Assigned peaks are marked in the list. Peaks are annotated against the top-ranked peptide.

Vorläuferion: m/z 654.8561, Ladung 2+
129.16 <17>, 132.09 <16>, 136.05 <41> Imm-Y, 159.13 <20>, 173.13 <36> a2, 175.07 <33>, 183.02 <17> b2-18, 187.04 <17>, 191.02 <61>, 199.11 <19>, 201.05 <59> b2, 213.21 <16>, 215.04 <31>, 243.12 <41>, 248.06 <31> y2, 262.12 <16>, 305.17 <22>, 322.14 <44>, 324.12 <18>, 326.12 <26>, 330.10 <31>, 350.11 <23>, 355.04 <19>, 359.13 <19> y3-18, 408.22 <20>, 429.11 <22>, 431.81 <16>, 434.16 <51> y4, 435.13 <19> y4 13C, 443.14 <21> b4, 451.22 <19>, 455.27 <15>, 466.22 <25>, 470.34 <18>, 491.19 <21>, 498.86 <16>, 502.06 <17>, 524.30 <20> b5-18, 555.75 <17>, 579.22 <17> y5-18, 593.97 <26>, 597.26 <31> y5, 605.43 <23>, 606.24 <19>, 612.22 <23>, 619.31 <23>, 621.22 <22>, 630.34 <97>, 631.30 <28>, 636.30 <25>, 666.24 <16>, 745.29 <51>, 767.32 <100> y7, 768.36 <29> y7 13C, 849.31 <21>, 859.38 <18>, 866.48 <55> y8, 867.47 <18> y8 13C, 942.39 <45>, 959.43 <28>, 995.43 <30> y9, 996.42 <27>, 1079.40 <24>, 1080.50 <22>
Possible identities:
- LSLEVLGYGETK: 99%
Monoisotopic mass: 1307.6973 Da; Precursor mass error: +0.3 ppm; Precursor neutral mass: 1307.698 Da

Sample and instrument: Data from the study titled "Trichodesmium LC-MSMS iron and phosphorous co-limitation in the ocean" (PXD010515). Sample species: Trichodesmium erythraeum IMS101. The sample: strain: IMS101. Proteolytic enzyme: trypsin. The mass spectrometer used for acquisition was Orbitrap Fusion. Expect fragment mass errors of up to 0.5 m/z.